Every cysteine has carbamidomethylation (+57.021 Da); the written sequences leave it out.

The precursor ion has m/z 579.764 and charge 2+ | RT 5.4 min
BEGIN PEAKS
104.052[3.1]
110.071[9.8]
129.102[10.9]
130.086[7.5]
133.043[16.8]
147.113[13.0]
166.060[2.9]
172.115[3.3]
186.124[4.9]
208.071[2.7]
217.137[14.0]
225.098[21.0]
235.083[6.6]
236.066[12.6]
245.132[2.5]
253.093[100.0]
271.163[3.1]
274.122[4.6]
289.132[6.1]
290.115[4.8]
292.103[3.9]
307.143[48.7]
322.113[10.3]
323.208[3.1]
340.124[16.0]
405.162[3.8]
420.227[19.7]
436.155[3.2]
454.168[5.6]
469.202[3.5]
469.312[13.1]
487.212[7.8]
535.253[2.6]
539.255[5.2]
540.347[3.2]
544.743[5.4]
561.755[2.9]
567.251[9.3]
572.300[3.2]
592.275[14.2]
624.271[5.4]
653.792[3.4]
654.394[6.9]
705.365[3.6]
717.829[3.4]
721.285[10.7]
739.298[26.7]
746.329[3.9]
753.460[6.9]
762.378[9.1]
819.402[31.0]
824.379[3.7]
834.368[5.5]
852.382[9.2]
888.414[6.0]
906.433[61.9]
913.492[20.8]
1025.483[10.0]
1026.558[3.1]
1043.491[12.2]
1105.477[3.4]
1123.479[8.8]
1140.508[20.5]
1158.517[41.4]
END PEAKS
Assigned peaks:
147.113  y1
307.143  y2
420.227  y3
535.253  y4
592.275  y5
705.365  y6
762.378  y7
819.402  y8
906.433  y9
1043.491  y10
253.093  b2
340.124  b3
454.168  b5
567.251  b6
624.271  b7
739.298  b8
852.382  b9
129.102  y1-H2O
130.086  y1-NH3
289.132  y2-H2O
290.115  y2-NH3
1025.483  y10-H2O
235.083  b2-H2O
322.113  b3-H2O
436.155  b5-H2O
721.285  b8-H2O
834.368  b9-H2O
225.098  a2
539.255  a6
1158.517  precursor
274.122  int IC
110.071  immonium H
133.043  immonium C(cam)
Candidates: {"DHSGGIGDICK": 0.99}
Theoretical neutral mass: 1157.5135 Da | Matched intensity: 75% | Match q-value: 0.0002 | Neutral mass: 1157.513 Da

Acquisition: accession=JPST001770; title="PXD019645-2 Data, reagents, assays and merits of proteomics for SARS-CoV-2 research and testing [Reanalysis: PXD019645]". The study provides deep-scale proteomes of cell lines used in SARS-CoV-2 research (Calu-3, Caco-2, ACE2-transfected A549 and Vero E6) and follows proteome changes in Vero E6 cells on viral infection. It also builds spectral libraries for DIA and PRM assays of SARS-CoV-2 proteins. The protein sample was treated with trypsin for digestion. The instrument used was Orbitrap Fusion Lumos.